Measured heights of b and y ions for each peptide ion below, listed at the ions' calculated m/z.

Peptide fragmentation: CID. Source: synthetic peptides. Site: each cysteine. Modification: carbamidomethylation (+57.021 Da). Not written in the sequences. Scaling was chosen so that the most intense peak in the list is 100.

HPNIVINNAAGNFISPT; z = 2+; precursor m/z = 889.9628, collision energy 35
304.150 (30) [y(3)]
349.162 (1) [b(3)]
417.234 (7) [y(4)]
462.246 (5) [b(4)]
487.264 (2) [b(9)(2+)]
522.783 (2) [b(10)(2+)]
551.294 (3) [b(11)(2+)]
561.314 (20) [b(5)]
564.303 (11) [y(5)]
608.315 (4) [b(12)(2+)]
674.398 (23) [b(6)]
678.346 (5) [y(6)]
681.849 (40) [b(13)(2+)]
735.367 (20) [y(7)]
738.391 (35) [b(14)(2+)]
781.907 (100) [b(15)(2+)]
788.441 (10) [b(7)]
806.404 (20) [y(8)]
830.434 (96) [b(16)(2+)]
877.441 (11) [y(9)]
902.484 (5) [b(8)]
973.521 (26) [b(9)]
991.484 (6) [y(10)]
1044.558 (32) [b(10)]
1101.580 (5) [b(11)]
1105.527 (21) [y(11)]
1215.623 (18) [b(12)]
1218.611 (22) [y(12)]
1317.680 (6) [y(13)]
1362.691 (25) [b(13)]
1430.764 (1) [y(14)]
1475.775 (94) [b(14)]
1544.807 (12) [y(15)]
1562.807 (83) [b(15)]
1641.859 (1) [y(16)]
1659.860 (1) [b(16)]

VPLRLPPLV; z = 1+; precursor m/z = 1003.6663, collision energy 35
310.213 (1) [b(3)]
328.223 (4) [y(3)]
425.276 (51) [y(4)]
466.314 (66) [b(4)]
538.360 (2) [y(5)]
579.398 (38) [b(5)]
676.450 (2) [b(6)]
694.461 (15) [y(6)]
773.503 (1) [b(7)]
807.545 (7) [y(7)]
886.587 (27) [b(8)]
904.598 (100) [y(8)]

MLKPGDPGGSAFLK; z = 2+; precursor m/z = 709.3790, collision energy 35
245.132 (3) [b(2)]
260.197 (1) [y(2)]
340.192 (1) [y(7)(2+)]
370.194 (2) [b(7)(2+)]
373.227 (6) [b(3)]
407.265 (1) [y(3)]
427.215 (1) [b(9)(2+)]
446.232 (1) [y(9)(2+)]
470.280 (3) [b(4)]
470.731 (3) [b(10)(2+)]
478.302 (3) [y(4)]
506.250 (1) [b(11)(2+)]
523.269 (3) [y(11)(2+)]
527.301 (1) [b(5)]
565.334 (1) [y(5)]
579.784 (4) [b(12)(2+)]
587.317 (37) [y(12)(2+)]
622.356 (1) [y(6)]
636.326 (3) [b(13)(2+)]
642.328 (50) [b(6)]
679.377 (9) [y(7)]
739.381 (1) [b(7)]
776.430 (84) [y(8)]
796.402 (1) [b(8)]
853.424 (1) [b(9)]
891.457 (2) [y(9)]
940.456 (4) [b(10)]
948.479 (3) [y(10)]
1011.493 (1) [b(11)]
1045.531 (100) [y(11)]
1158.561 (3) [b(12)]
1173.626 (5) [y(12)]
1271.645 (8) [b(13)]

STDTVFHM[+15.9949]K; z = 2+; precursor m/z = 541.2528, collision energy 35
189.087 (9) [b(2)]
289.641 (5) [y(4)(2+)]
294.148 (15) [y(2)]
304.114 (7) [b(3)]
339.176 (5) [y(5)(2+)]
389.699 (12) [y(6)(2+)]
405.162 (15) [b(4)]
431.207 (19) [y(3)]
447.213 (46) [y(7)(2+)]
468.200 (16) [b(8)(2+)]
497.737 (30) [y(8)(2+)]
504.230 (11) [b(5)]
578.276 (100) [y(4)]
651.298 (7) [b(6)]
677.344 (24) [y(5)]
778.392 (32) [y(6)]
788.357 (23) [b(7)]
893.419 (40) [y(7)]
935.393 (7) [b(8)]
994.466 (1) [y(8)]

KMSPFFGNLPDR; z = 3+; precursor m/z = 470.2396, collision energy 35
175.119 (1) [y(1)]
194.103 (2) [y(3)(2+)]
250.645 (1) [y(4)(2+)]
260.143 (1) [b(2)]
290.146 (1) [y(2)]
296.152 (1) [b(5)(2+)]
307.666 (2) [y(5)(2+)]
336.177 (3) [y(6)(2+)]
347.175 (4) [b(3)]
369.686 (10) [b(6)(2+)]
387.199 (44) [y(3)]
398.197 (8) [b(7)(2+)]
409.711 (4) [y(7)(2+)]
444.228 (2) [b(4)]
500.283 (3) [y(4)]
511.760 (54) [b(9)(2+)]
531.772 (2) [y(9)(2+)]
560.286 (1) [b(10)(2+)]
575.288 (100) [y(10)(2+)]
591.296 (18) [b(5)]
614.326 (4) [y(5)]
671.347 (4) [y(6)]
738.364 (4) [b(6)]
795.386 (1) [b(7)]
818.416 (1) [y(7)]
909.429 (2) [b(8)]
1022.513 (1) [b(9)]
1062.537 (1) [y(9)]

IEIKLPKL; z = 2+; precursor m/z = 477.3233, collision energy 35
243.134 (68) [b(2)]
260.197 (5) [y(2)]
299.202 (1) [b(5)(2+)]
299.718 (1) [y(5)(2+)]
356.218 (30) [b(3)]
356.260 (30) [y(6)(2+)]
357.250 (33) [y(3)]
411.776 (65) [b(7)(2+)]
420.781 (48) [y(7)(2+)]
470.334 (15) [y(4)]
484.313 (6) [b(4)]
597.397 (19) [b(5)]
598.429 (33) [y(5)]
694.450 (8) [b(6)]
711.513 (100) [y(6)]
822.545 (6) [b(7)]
840.555 (12) [y(7)]

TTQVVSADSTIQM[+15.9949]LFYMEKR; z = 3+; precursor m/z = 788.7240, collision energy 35
282.152 (1) [y(4)(2+)]
303.214 (2) [y(2)]
331.161 (6) [b(3)]
430.230 (12) [b(4)]
432.257 (1) [y(3)]
437.218 (1) [y(6)(2+)]
529.298 (12) [b(5)]
563.297 (2) [y(4)]
567.278 (1) [y(8)(2+)]
616.330 (3) [b(6)]
631.307 (1) [y(9)(2+)]
687.367 (5) [b(7)]
687.849 (5) [y(10)(2+)]
726.360 (1) [y(5)]
738.373 (3) [y(11)(2+)]
781.889 (4) [y(12)(2+)]
802.394 (1) [b(8)]
839.402 (18) [y(13)(2+)]
873.429 (2) [y(6)]
874.921 (30) [y(14)(2+)]
889.426 (3) [b(9)]
918.437 (100) [y(15)(2+)]
967.971 (96) [y(16)(2+)]
990.474 (1) [b(10)]
1081.535 (32) [y(18)(2+)]
1095.526 (3) [b(19)(2+)]
1103.558 (1) [b(11)]
1132.058 (1) [y(19)(2+)]
1133.548 (1) [y(8)]
1231.616 (1) [b(12)]
1261.607 (1) [y(9)]
1374.691 (1) [y(10)]
1378.652 (1) [b(13)]
1491.736 (1) [b(14)]

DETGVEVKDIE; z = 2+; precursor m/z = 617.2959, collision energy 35
245.077 (10) [b(2)]
261.145 (4) [y(2)]
302.171 (1) [y(5)(2+)]
346.124 (8) [b(3)]
376.171 (3) [y(3)]
403.146 (4) [b(4)]
416.227 (1) [y(7)(2+)]
444.737 (1) [y(8)(2+)]
487.227 (13) [b(9)(2+)]
495.261 (26) [y(9)(2+)]
502.214 (30) [b(5)]
504.266 (37) [y(4)]
543.769 (53) [b(10)(2+)]
559.782 (9) [y(10)(2+)]
603.335 (14) [y(5)]
631.257 (11) [b(6)]
730.325 (26) [b(7)]
732.377 (72) [y(6)]
831.446 (10) [y(7)]
858.420 (5) [b(8)]
888.467 (22) [y(8)]
973.447 (34) [b(9)]
989.515 (21) [y(9)]
1086.531 (100) [b(10)]
1118.558 (1) [y(10)]

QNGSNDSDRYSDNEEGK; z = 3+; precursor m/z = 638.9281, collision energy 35
204.134 (11) [y(2)]
231.613 (1) [y(4)(2+)]
243.109 (3) [b(2)]
288.635 (1) [y(5)(2+)]
300.130 (1) [b(3)]
333.177 (7) [y(3)]
346.148 (1) [y(6)(2+)]
387.162 (1) [b(4)]
389.664 (6) [y(7)(2+)]
471.196 (5) [y(8)(2+)]
501.205 (1) [b(5)]
549.247 (28) [y(9)(2+)]
569.231 (3) [b(10)(2+)]
576.262 (36) [y(5)]
606.760 (24) [y(10)(2+)]
612.747 (1) [b(11)(2+)]
616.232 (17) [b(6)]
650.276 (73) [y(11)(2+)]
670.261 (3) [b(12)(2+)]
691.289 (26) [y(6)]
703.264 (1) [b(7)]
707.789 (65) [y(12)(2+)]
727.282 (1) [b(13)(2+)]
764.811 (53) [y(13)(2+)]
778.321 (27) [y(7)]
808.327 (25) [y(14)(2+)]
818.291 (2) [b(8)]
836.838 (100) [y(15)(2+)]
893.859 (13) [y(16)(2+)]
941.385 (11) [y(8)]
1097.486 (1) [y(9)]
1137.456 (1) [b(10)]
1212.513 (1) [y(10)]
1224.488 (1) [b(11)]

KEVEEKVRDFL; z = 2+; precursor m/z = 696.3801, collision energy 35
258.145 (7) [b(2)]
279.170 (8) [y(2)]
308.153 (1) [b(5)(2+)]
325.187 (1) [y(5)(2+)]
357.213 (7) [b(3)]
372.200 (1) [b(6)(2+)]
394.197 (1) [y(3)]
421.735 (2) [b(7)(2+)]
453.756 (5) [y(7)(2+)]
486.256 (11) [b(4)]
499.785 (14) [b(8)(2+)]
518.277 (3) [y(8)(2+)]
550.298 (32) [y(4)]
557.299 (100) [b(9)(2+)]
567.811 (29) [y(9)(2+)]
615.298 (20) [b(5)]
630.833 (98) [b(10)(2+)]
632.333 (74) [y(10)(2+)]
649.367 (44) [y(5)]
743.393 (9) [b(6)]
777.462 (32) [y(6)]
842.462 (9) [b(7)]
906.504 (30) [y(7)]
998.563 (3) [b(8)]
1035.547 (22) [y(8)]
1113.590 (7) [b(9)]
1134.615 (34) [y(9)]
1263.658 (17) [y(10)]

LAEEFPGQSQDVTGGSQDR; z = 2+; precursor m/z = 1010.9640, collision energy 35
290.146 (1) [y(2)]
314.171 (1) [b(3)]
418.204 (2) [y(3)]
443.214 (7) [b(4)]
505.237 (3) [y(4)]
562.258 (11) [y(5)]
590.282 (15) [b(5)]
619.279 (18) [y(6)]
639.289 (1) [y(12)(2+)]
687.335 (2) [b(6)]
716.327 (27) [y(14)(2+)]
720.327 (33) [y(7)]
744.356 (1) [b(7)]
789.861 (34) [y(15)(2+)]
819.396 (10) [y(8)]
854.382 (5) [y(16)(2+)]
872.415 (13) [b(8)]
918.903 (7) [y(17)(2+)]
934.422 (13) [y(9)]
954.422 (1) [y(18)(2+)]
959.447 (4) [b(9)]
1062.481 (7) [y(10)]
1087.505 (4) [b(10)]
1149.513 (28) [y(11)]
1202.532 (5) [b(11)]
1277.572 (3) [y(12)]
1301.601 (16) [b(12)]
1334.593 (7) [y(13)]
1402.649 (8) [b(13)]
1431.646 (100) [y(14)]
1459.670 (3) [b(14)]
1516.691 (1) [b(15)]
1578.714 (8) [y(15)]
1603.724 (1) [b(16)]
1707.757 (1) [y(16)]
1731.782 (2) [b(17)]
1836.799 (1) [y(17)]
1846.809 (1) [b(18)]

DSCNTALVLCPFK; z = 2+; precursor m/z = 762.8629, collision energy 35
294.181 (3) [y(2)]
363.097 (2) [b(3)]
382.212 (1) [y(6)(2+)]
391.234 (31) [y(3)]
474.273 (1) [y(8)(2+)]
477.140 (3) [b(4)]
551.265 (100) [y(4)]
578.188 (22) [b(5)]
649.225 (11) [b(6)]
661.833 (12) [y(11)(2+)]
664.349 (61) [y(5)]
705.349 (1) [y(12)(2+)]
861.377 (32) [b(8)]
876.501 (38) [y(7)]
947.538 (31) [y(8)]
974.461 (65) [b(9)]
1048.586 (10) [y(9)]
1134.492 (21) [b(10)]
1162.629 (8) [y(10)]
1231.545 (1) [b(11)]
1322.660 (1) [y(11)]
1378.613 (10) [b(12)]